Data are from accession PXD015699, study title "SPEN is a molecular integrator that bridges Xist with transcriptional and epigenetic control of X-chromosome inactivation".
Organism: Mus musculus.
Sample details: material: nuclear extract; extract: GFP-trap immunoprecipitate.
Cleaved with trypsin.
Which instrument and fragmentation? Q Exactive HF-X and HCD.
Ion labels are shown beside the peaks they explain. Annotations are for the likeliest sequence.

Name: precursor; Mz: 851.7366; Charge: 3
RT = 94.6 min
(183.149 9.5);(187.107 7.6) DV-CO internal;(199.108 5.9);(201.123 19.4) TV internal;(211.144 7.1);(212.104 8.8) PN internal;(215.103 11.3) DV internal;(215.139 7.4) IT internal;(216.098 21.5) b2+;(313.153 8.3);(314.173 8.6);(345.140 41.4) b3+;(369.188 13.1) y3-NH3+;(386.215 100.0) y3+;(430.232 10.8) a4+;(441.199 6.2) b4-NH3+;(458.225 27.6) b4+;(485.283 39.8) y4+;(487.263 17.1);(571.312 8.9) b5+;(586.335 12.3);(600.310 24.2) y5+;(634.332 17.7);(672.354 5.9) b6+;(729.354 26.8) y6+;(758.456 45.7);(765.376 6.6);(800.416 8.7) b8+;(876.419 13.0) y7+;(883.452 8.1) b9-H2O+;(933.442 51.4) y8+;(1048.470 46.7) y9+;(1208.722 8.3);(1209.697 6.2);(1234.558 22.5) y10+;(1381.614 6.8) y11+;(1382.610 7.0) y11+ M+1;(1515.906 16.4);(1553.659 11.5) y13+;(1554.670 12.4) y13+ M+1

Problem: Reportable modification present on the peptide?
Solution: No, there is none to report.

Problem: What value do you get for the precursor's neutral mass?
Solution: 2552.188 Da, which is the difference m/z − 1.00728 multiplied by 3.

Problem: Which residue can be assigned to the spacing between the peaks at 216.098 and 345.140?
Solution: Gap of 129.042 observed, consistent with residue mass 129.043 for glutamate (E).

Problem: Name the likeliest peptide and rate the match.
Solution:
  TNEIITGATVGDFWDGFEDVPNR	near certain, 99%

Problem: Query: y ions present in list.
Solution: y3, y4, y5, y6, y7, y8, y9, y10, y11 and y13.